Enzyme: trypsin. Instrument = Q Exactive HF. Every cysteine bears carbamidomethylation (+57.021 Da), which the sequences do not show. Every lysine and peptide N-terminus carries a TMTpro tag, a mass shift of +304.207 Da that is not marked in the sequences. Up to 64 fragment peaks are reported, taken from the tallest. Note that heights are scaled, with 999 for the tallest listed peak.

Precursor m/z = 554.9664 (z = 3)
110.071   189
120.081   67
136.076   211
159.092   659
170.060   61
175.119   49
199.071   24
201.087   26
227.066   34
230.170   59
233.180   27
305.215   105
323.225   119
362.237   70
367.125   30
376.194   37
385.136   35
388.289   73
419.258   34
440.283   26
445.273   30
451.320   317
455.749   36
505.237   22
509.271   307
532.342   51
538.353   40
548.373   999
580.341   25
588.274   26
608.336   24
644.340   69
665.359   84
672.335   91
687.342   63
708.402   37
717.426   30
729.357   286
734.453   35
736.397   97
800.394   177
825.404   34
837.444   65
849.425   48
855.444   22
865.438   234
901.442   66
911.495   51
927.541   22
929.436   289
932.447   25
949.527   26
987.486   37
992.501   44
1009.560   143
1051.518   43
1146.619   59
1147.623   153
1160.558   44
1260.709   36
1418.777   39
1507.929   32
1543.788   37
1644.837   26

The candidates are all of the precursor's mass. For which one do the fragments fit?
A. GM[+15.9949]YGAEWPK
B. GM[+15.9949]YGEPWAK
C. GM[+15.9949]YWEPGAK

A - GM[+15.9949]YGAEWPK. Count of matched b and y ions: 9 for A, 5 for B and 4 for C.

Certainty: 99%
Fragment assignments: 136.076 [immonium Y]; 159.092 [immonium W]; 201.087 [int(AE)]; 305.215 [tag ion]; 362.237 [b1]; 445.273 [b2-CH4SO]; 451.320 [y1]; 509.271 [b2]; 548.373 [y2]; 608.336 [b3-CH4SO]; 644.340 [a3]; 665.359 [b4-CH4SO]; 672.335 [b3]; 717.426 [y3-NH3]; 729.357 [b4]; 734.453 [y3]; 736.397 [b5-CH4SO]; 800.394 [b5]; 865.438 [b6-CH4SO]; 901.442 [a6]; 929.436 [b6]; 1051.518 [b7-CH4SO]